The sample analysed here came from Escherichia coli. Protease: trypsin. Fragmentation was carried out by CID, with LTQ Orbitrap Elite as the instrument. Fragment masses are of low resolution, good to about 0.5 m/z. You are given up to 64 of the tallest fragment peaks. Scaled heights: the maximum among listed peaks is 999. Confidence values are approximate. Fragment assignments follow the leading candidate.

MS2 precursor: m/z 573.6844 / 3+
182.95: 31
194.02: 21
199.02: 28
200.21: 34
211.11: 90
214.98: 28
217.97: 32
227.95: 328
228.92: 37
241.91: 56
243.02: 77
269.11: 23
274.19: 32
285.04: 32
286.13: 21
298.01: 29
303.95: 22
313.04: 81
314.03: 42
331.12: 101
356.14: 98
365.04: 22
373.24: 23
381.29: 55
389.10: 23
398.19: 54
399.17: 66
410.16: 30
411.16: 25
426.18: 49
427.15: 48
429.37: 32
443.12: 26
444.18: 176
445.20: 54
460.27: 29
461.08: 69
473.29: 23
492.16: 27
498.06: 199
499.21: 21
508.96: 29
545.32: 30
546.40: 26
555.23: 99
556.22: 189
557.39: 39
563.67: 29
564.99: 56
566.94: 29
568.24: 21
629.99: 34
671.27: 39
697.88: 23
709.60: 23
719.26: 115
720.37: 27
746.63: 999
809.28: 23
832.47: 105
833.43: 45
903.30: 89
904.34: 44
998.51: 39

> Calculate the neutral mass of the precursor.
Result 1718.031 Da; calc: (m/z − 1.00728) × 3.

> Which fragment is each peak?
b2-NH3 211.11, b2 227.95, y2 274.19, y3-NH3 356.14, y3 373.24, y4 444.18, y4 M+1 445.20, y14+++ 498.06, y6 671.27, y13++ 697.88, b7-NH3 719.26, b7-NH3 M+1 720.37, y14++ 746.63

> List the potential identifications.
1. LNPGLKLPSQNIAVVR [firm]

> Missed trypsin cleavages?
Yes; the enzyme missed 1, after K6.

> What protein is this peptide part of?
Phosphate-binding protein PstS (pstS, P0AG82), residues 144 to 159.